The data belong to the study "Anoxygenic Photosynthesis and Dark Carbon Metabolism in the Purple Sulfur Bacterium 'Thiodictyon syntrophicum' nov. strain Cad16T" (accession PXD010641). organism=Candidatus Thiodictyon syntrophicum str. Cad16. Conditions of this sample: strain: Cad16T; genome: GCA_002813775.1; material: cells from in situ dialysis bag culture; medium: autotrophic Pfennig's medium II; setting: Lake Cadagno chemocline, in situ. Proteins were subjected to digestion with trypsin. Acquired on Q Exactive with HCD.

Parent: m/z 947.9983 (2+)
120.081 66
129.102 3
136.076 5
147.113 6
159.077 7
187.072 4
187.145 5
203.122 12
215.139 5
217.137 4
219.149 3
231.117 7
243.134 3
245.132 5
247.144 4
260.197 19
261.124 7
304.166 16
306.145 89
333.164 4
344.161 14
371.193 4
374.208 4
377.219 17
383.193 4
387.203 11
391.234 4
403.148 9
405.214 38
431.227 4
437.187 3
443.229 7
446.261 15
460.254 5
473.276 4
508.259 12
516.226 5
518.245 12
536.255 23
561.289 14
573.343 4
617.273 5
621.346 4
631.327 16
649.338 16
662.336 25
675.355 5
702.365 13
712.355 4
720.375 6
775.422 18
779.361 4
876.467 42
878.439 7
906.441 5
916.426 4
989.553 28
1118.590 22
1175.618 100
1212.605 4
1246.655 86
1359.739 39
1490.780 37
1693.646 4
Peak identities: 147.113 = y1 +K, 260.197 = y2 +L, 446.261 = y4 +AD, 561.289 = y5 +D, 662.336 = y6 +T, 775.422 = y7 +L, 876.467 = y8 +T, 989.553 = y9 +I, 1118.590 = y10 +E, 1175.618 = y11 +G, 1246.655 = y12 +A, 1359.739 = y13 +L, 1490.780 = y14 +M, 159.077 = b2 +TG, 306.145 = b3 +F, 405.214 = b4 +V, 536.255 = b5 +M, 649.338 = b6 +L, 720.375 = b7 +A, 906.441 = b9 +GE, 129.102 = y1-H2O, 387.203 = b4-H2O, 518.245 = b5-H2O, 631.327 = b6-H2O, 702.365 = b7-H2O, 377.219 = a4, 508.259 = a5, 621.346 = a6, 187.072 = internal GE, 187.145 = internal IT-CO, 203.122 = internal VM-CO, 215.139 = internal IT, 217.137 = internal ML-CO, 219.149 = internal FV-CO, 231.117 = internal VM, 243.134 = internal EI, 245.132 = internal ML, 247.144 = internal FV, 304.166 = internal GFV, 371.193 = internal LAGE, 403.148 = internal TDAD, 120.081 = imm(F)
Candidate: TGFVMLAGEITLTDADLK (prob. 0.99)
PTMs: none
Elemental formula: C84H139N19O28S
Share of listed intensity explained: 89%
Bond coverage: 15 of 17
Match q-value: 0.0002
Organism: Candidatus Thiodictyon
Neutral mass: 1893.982 Da